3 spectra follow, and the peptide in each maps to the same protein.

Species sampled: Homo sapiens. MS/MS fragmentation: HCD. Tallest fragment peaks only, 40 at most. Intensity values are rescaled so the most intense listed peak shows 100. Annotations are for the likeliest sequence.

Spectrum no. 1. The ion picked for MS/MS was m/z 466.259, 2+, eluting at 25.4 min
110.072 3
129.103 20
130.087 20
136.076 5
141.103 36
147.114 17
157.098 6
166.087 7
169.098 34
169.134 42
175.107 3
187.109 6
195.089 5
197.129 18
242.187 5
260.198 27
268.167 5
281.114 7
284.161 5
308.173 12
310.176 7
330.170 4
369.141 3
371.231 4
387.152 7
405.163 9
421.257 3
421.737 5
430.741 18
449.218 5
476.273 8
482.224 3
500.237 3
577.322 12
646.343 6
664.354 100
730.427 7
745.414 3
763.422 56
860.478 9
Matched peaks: 147.114 y1 | 260.198 y2 | 476.273 y4 | 577.322 y5 | 664.354 y6 | 763.422 y7 | 860.478 y8 | 430.741 y8 2+ | 169.098 b2 | 268.167 b3 | 129.103 y1-H2O | 130.087 y1-NH3 | 242.187 y2-H2O | 371.231 y3-H2O | 646.343 y6-H2O | 745.414 y7-H2O | 421.737 y8-H2O 2+ | 141.103 a2 | 169.134 int PV-CO | 187.109 int VS | 197.129 int PV | 284.161 int PVS | 330.170 int SEL | 405.163 int STSE
ID: APVSTSELK
Confidence in the match: 99%

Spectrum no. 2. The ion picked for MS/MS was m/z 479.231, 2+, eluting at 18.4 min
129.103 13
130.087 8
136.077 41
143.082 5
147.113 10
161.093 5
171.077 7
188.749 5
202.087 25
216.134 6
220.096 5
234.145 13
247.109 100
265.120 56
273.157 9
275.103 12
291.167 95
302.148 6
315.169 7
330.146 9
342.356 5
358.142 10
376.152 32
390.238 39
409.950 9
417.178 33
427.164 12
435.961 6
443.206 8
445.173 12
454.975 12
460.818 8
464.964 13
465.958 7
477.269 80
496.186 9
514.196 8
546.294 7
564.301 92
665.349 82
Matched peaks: 147.113 y1 | 234.145 y2 | 291.167 y3 | 390.238 y4 | 477.269 y5 | 564.301 y6 | 665.349 y7 | 129.103 y1-H2O | 130.087 y1-NH3 | 216.134 y2-H2O | 273.157 y3-H2O | 546.294 y6-H2O | 275.103 b2-H2O | 376.152 b3-H2O | 265.120 a2 | 136.077 imm Y
ID: EYTSSVGSK
Confidence in the match: 99%

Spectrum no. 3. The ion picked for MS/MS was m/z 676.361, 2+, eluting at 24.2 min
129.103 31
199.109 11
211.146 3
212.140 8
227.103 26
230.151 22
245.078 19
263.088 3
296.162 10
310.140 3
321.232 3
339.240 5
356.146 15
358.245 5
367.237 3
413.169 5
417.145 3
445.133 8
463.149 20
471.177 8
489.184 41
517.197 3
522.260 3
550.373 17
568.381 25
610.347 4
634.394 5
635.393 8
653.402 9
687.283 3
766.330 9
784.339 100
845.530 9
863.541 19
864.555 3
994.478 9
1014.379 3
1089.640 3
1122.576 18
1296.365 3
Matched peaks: 263.088 y2 | 489.184 y4 | 687.283 y6 | 784.339 y7 | 994.478 y9 | 1122.576 y10 | 230.151 b2 | 358.245 b3 | 568.381 b5 | 863.541 b8 | 1089.640 b10 | 245.078 y2-H2O | 471.177 y4-H2O | 766.330 y7-H2O | 212.140 b2-H2O | 550.373 b5-H2O | 845.530 b8-H2O | 199.109 int PT | 211.146 int PL | 227.103 int PE | 296.162 int PPT | 339.240 int KPL | 356.146 int PEE | 522.260 int PPTPE
ID: TKKPLPPTPEED
Confidence in the match: 99%

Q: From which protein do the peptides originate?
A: Tyrosine-protein kinase BTK (BTK, Q06187).

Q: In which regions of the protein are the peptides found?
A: TKKPLPPTPEED (184-195), APVSTSELK (209-217), EYTSSVGSK (550-558).

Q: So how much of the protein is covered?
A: Sequence coverage: 30/659 residues, 5%.